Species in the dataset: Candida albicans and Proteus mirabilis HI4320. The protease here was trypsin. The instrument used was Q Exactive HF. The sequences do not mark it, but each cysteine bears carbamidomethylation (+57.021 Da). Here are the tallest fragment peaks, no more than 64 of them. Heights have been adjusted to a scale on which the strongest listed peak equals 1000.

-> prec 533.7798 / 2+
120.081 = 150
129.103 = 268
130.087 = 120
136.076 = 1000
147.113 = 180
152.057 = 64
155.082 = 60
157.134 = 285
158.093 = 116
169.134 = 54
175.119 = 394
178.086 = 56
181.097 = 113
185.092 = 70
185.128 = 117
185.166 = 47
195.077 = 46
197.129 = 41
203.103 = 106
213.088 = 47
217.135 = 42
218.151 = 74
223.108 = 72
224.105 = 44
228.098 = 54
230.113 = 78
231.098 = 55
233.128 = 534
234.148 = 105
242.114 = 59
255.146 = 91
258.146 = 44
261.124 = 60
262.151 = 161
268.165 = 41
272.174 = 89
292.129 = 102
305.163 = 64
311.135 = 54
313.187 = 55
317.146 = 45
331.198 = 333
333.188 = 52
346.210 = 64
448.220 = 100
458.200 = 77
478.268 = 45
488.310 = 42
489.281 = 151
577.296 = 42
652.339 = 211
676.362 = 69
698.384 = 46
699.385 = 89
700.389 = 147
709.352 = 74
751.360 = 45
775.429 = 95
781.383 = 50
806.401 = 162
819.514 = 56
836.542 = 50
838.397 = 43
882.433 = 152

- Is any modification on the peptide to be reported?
  Nope.

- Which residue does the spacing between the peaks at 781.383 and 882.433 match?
  The step is 101.050; threonine (T) has residue mass 101.048 and matches it.

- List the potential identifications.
  1. AITEYGVTGR - 99%

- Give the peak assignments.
  - imm(Y), 136.076
- y1, 175.119
- a2, 157.134
- y6, 652.339
- y8, 882.433
- y5, 489.281
- b2, 185.128
- y1-17, 158.093
- y3, 333.188
- y7, 781.383
- internal-GVT, 258.146
- b3-18, 268.165

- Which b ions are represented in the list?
  b2.

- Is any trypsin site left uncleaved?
  No missed cleavages.

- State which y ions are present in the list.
  y1, y3, y5, y6, y7 and y8.